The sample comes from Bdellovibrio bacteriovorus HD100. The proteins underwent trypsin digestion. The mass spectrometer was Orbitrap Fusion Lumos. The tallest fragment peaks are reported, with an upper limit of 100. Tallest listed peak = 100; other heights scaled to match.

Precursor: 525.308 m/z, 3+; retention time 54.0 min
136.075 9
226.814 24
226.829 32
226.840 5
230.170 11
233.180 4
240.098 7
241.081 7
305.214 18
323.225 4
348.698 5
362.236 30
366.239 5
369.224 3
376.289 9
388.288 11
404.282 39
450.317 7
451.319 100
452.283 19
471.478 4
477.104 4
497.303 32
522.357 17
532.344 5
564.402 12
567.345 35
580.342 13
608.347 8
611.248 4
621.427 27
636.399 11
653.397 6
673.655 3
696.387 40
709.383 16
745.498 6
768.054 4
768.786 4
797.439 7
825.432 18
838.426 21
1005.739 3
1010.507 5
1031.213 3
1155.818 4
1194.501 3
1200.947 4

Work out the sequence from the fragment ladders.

From precursor m/z 525.308 and charge 3+, the neutral mass comes to 1572.902 Da.

From a start of water plus a proton (19.018), the y ions read from the C-terminal end:
y1 451.319: +432.301 = K(+304.21)
y2 564.402: +113.083 = L/I
y3 621.427: +57.025 = G
Last y ion to whole peptide (MH+): 952.48 = an unread stretch

Reading the b ions from the N-terminus, with a proton (1.007) as the start:
b1 404.282: +403.275 = V with the terminal +304.21
b2 567.345: +163.063 = Y
b3 696.387: +129.042 = E
b4 825.432: +129.045 = E
b6 1010.507: +185.075 = maybe A + N, or G + Q; order not shown
From the last b ion up to MH+ less water: 545.39 = maybe K(+304.21) + L/I; order not shown

Across the two ladders, b 825.432 to the complement of y 621.427: 128.06 = Q

The peptide [TMTpro]-VYEEQGIK[TMTpro] is the match, with a theoretical mass of 1572.901 Da. The steps do not tell L from I, so the letters chosen there are not shown by the ladders.

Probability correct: 99%
Interpreted peaks:
| m/z | ion |
|---|---|
| 451.319 | y1 |
| 564.402 | y2 |
| 621.427 | y3 |
| 404.282 | b1 |
| 567.345 | b2 |
| 696.387 | b3 |
| 825.432 | b4 |
| 1010.507 | b6 |
| 376.289 | a1 |
| 797.439 | a4 |
| 136.075 | imm Y |
| 305.214 | cleaved tag |